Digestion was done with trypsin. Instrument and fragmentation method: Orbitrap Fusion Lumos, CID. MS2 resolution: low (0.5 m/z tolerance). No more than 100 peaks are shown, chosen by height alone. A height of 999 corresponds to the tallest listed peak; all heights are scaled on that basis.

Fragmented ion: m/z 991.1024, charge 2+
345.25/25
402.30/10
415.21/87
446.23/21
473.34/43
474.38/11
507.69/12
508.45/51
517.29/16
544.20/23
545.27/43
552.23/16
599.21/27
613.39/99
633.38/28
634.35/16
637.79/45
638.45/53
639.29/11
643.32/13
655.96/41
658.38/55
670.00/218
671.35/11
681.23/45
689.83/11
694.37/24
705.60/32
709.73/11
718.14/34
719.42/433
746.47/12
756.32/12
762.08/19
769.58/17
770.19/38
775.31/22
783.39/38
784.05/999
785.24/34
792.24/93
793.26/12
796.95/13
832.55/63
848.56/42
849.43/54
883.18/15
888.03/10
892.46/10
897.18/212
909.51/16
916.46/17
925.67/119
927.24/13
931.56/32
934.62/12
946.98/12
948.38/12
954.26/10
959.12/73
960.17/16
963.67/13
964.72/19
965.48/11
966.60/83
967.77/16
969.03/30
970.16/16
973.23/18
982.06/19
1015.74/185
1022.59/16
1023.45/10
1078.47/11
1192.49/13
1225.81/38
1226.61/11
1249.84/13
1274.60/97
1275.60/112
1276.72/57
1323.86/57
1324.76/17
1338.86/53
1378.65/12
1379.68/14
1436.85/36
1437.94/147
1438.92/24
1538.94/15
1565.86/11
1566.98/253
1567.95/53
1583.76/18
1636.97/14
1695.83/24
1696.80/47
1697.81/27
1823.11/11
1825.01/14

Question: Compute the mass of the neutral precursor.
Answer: Multiplying (m/z − 1.00728) by 2 gives a neutral mass of 1980.190 Da.

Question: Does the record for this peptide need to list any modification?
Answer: Yes, specifically a TMT 6/10/11-plex tag on the N-terminus and a TMT 6/10/11-plex tag on K5.

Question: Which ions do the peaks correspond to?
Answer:
  415.21 y4+
  544.20 y5+ +E
  966.60 y9+
  1323.86 y10+ +K[TMT6plex]
  1436.85 y11+ +I
  345.25 b1+ +[TMT6plex]-D
  446.23 b2+ +T
  545.27 b3+ +V
  658.38 b4+ +I
  1015.74 b5+ +K[TMT6plex]
  1225.81 b7+ +PL
  613.39 b7++
  1338.86 b8+ +L
  670.00 b8++
  1437.94 b9+ +V
  1566.98 b10+ +E
  784.05 b10++
  832.55 b11++ +P
  897.18 b12++ +E
  925.67 b13++ +G
  719.42 y11++ or b9++
  967.77 y9+ 13C
  1324.76 y10+ 13C
  1438.92 b9+ 13C
  1567.95 b10+ 13C

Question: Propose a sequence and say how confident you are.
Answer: [TMT6plex]-DTVIK[TMT6plex]PLLVEPEGL (confidence 0.99)

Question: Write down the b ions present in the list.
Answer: b1, b2, b3, b4, b5, b7, b8, b9, b10, b11, b12 and b13.

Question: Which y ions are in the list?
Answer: y4, y5, y9, y10 and y11.

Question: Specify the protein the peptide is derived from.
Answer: Alpha-2-macroglobulin (A2M, P01023), residues 897 to 910.

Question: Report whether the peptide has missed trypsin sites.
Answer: There are none.